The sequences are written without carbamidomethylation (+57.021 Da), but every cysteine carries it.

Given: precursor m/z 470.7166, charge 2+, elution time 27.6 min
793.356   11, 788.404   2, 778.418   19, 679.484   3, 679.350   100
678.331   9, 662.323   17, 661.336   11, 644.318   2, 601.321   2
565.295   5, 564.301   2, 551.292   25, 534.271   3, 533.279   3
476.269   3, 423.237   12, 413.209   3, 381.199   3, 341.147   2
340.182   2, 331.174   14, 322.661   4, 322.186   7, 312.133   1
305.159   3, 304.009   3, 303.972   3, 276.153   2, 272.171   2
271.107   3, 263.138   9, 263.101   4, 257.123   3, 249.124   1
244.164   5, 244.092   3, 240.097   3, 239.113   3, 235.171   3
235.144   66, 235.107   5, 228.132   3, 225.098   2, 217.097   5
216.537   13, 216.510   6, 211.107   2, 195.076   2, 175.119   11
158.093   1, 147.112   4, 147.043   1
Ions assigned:
y7 793.356
y6 678.331
a2 235.107
b2 263.101
y1 147.112
y4 476.269
y2 276.153
Peptide: FDSDSIEK
Confidence: 90%
Elemental formula: C40H61N9O17; Theoretical neutral mass: 939.4185 Da; Precursor mass error: +0.1 ppm; Share of listed intensity explained: 9%; From protein: Mesencephalic astrocyte-derived neurotrophic factor precursor (manf, Q08CA7); Location: 49-56; Order not fixed by the main ion series: S3-D4, S5-I6

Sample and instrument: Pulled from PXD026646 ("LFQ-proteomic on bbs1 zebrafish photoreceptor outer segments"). The sample derives from Danio rerio. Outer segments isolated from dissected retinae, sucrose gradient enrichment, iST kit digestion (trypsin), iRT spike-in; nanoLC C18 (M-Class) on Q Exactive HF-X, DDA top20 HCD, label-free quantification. The enzyme used for digestion was trypsin. MS2 fragmentation method: HCD.